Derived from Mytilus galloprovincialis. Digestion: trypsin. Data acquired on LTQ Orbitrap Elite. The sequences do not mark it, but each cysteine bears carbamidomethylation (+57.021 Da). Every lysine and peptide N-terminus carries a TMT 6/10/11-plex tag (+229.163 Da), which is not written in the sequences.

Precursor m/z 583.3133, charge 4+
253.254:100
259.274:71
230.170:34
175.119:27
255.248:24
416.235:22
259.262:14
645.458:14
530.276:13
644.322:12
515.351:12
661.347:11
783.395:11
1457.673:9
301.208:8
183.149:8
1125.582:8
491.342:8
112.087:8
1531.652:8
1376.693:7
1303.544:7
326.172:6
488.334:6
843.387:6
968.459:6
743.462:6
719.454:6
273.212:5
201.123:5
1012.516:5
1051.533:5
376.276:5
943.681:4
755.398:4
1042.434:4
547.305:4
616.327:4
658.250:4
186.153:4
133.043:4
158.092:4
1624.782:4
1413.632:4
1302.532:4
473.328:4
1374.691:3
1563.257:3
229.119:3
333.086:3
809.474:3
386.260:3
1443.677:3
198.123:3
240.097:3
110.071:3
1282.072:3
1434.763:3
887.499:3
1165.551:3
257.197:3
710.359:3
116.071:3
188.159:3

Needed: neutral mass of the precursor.
2329.224 Da, found by subtracting 1.00728 from the m/z and multiplying the difference by 4.

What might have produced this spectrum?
{"ADNNRPLDCGDIDIKR": "99%"}

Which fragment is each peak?
230.170 is whole tag | 175.119 is y1 | 416.235 is b2 | 645.458 is y3 | 530.276 is b3 | 644.322 is b4 | 515.351 is y2-NH3 | 783.395 is b5-NH3 | 1457.673 is b11 | 301.208 is b1 | 1125.582 is b8 | 112.087 is imm R-NH3 | 326.172 is internal-PLD | 843.387 is b13++ | 743.462 is y4-NH3 | 273.212 is a1 | 616.327 is a4 | 658.250 is internal-PLDCGD | 133.043 is imm C(cam) | 158.092 is y1-NH3 | 333.086 is internal-DCG

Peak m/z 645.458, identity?
The peak at m/z 645.458 is assigned to y3, which represents the last 3 residues (IKR), charge 1+.

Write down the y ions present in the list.
y1 and y3.